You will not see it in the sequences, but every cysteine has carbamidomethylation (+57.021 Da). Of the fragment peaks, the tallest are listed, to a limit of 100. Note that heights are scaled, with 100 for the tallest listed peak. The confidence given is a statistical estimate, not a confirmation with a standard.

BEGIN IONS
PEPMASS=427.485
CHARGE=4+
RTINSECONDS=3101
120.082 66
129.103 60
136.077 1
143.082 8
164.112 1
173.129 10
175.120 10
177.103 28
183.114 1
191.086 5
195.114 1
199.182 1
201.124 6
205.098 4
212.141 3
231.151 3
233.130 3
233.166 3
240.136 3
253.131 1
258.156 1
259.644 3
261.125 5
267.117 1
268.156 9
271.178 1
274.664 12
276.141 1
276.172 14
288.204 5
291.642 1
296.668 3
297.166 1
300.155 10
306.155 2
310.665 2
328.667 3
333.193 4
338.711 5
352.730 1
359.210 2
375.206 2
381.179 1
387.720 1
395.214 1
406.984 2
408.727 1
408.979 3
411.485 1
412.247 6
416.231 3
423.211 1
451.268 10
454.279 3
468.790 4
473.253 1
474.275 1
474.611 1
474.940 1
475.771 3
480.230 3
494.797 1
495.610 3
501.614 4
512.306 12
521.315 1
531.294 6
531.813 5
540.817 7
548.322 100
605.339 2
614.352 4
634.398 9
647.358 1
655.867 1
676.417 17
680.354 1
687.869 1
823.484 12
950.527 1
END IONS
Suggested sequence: GFKM(ox)FGSLFKPYIR
Chance of being right: 0.99
Explained intensity: 68%
Protein's organism: Homo sapiens
Marked peaks:
* 175.120 = y1
* 288.204 = y2
* 451.268 = y3
* 548.322 = y4
* 274.664 = y4(2+)
* 676.417 = y5
* 338.711 = y5(2+)
* 823.484 = y6
* 412.247 = y6(2+)
* 468.790 = y7(2+)
* 512.306 = y8(2+)
* 540.817 = y9(2+)
* 614.352 = y10(2+)
* 687.869 = y11(2+)
* 501.614 = y12(3+)
* 205.098 = b2
* 333.193 = b3
* 480.230 = b4
* 271.178 = y2-17
* 531.294 = y4-17
* 531.813 = y9-18(2+)
* 655.867 = y11-64(2+)
* 416.231 = b4-64
* 177.103 = a2
* 411.485 = prec-64(4+)
* 173.129 = internal-SL-28
* 183.114 = internal-SL-18
* 201.124 = internal-SL
* 233.130 = internal-PY-28
* 261.125 = internal-PY
* 276.141 = internal-KM(ox)
* 276.172 = internal-FK
* 423.211 = internal-FKM(ox)
* 120.082 = imm F
* 136.077 = imm Y

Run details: Derived from Homo sapiens. Digestion enzyme: trypsin. The method of fragmentation was HCD.